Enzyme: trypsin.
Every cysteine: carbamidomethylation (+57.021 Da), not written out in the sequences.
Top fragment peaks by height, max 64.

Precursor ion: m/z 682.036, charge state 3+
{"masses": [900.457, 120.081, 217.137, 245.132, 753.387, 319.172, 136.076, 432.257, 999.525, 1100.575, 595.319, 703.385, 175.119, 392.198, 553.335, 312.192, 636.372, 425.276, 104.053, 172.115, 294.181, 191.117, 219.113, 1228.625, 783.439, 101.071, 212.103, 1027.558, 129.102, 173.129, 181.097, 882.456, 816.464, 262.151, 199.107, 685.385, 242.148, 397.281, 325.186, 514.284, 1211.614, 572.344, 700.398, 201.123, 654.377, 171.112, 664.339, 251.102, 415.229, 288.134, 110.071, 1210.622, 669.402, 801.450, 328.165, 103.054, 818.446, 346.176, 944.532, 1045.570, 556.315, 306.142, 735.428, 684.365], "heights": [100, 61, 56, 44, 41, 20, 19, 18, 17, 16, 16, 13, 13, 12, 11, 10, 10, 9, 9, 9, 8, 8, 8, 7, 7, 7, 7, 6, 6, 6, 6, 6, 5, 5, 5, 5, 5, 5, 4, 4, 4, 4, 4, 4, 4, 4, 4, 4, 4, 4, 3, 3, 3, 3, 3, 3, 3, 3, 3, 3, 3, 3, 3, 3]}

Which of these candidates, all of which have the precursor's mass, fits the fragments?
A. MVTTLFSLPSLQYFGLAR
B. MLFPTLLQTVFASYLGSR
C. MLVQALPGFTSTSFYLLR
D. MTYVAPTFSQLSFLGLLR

B fits best.

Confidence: secure
Ions assigned:
y1 175.119
y2 262.151
y3 319.172
y4 432.257
y5 595.319
y7 753.387
y8 900.457
y9 999.525
y10 1100.575
y11 1228.625
b2 245.132
b3 392.198
b6 703.385
b7 816.464
b8 944.532
b9 1045.570
y4-NH3 415.229
y6-H2O 664.339
y8-H2O 882.456
y11-H2O 1210.622
y11-NH3 1211.614
y15-NH3++ 818.446
b9-H2O 1027.558
a2 217.137
internal LG 171.112
internal TV-CO 173.129
internal PT-H2O 181.097
internal FA-CO 191.117
internal PT 199.107
internal TV 201.123
internal FA 219.113
internal LQ 242.148
internal SY 251.102
internal FAS-H2O 288.134
internal PTL-H2O 294.181
internal FAS 306.142
internal PTL 312.192
internal FPT-H2O 328.165
internal FPT 346.176
internal PTLL 425.276
internal PTLLQ 553.335
internal PTLLQT 654.377
immonium Q 101.071
immonium M 104.053
immonium F 120.081
immonium Y 136.076